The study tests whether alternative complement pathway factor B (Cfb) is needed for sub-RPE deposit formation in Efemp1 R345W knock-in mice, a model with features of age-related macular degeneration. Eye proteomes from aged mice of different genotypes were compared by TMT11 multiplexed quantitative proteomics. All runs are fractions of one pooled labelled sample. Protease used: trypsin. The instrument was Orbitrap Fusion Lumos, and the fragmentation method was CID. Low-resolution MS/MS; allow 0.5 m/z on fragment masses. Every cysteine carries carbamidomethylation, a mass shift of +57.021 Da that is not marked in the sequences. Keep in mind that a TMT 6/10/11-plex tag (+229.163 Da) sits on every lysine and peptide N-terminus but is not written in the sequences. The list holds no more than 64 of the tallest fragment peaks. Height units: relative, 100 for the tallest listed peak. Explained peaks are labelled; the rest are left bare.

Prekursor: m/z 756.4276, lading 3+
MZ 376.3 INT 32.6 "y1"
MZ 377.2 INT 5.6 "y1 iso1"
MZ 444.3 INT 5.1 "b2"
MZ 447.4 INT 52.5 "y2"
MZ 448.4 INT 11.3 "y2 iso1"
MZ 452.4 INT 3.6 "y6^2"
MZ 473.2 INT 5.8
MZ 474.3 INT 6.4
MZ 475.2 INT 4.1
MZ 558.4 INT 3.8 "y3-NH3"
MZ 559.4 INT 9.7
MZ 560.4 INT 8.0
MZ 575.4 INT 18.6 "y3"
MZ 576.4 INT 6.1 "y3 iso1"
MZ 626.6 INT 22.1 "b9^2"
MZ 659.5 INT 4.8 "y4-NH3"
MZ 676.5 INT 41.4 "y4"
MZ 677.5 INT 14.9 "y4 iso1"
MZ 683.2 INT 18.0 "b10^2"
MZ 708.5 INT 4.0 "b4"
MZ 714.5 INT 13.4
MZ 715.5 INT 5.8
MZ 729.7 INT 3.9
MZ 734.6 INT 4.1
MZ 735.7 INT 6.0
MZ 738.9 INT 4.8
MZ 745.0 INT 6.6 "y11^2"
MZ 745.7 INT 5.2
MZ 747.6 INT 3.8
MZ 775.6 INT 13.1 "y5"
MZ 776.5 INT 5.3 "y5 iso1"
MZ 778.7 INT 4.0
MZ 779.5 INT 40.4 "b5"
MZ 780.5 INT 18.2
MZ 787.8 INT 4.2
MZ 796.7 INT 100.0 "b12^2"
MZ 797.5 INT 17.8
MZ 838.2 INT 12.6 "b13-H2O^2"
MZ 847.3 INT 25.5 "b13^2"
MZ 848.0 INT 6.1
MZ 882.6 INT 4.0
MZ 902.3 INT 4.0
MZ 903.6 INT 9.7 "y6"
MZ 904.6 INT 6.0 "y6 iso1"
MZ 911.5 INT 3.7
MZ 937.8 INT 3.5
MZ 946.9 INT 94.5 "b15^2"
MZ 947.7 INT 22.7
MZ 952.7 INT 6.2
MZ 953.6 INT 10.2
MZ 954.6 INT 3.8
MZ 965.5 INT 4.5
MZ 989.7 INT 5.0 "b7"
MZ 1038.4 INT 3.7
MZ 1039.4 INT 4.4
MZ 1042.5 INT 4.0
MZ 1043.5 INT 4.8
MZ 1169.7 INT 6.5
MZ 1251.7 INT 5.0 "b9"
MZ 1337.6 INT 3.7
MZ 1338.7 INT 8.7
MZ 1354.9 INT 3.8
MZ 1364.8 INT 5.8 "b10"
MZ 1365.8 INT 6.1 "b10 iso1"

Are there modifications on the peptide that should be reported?
Yes. To be listed: oxidation on M9.

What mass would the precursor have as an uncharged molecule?
The value is 2266.261 Da, the product of (m/z − 1.00728) and 3.

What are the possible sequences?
{"TIYTAPLDM[Oxidation]IQVTQAK": "very high, 99%"}

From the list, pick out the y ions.
y1, y2, y3, y4, y5, y6 and y11.

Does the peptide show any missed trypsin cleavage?
No site was missed.

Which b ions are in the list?
b2, b4, b5, b7, b9, b10, b12, b13 and b15.

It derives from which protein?
Nebulin (Neb, A0A571BF58), residues 886 to 901.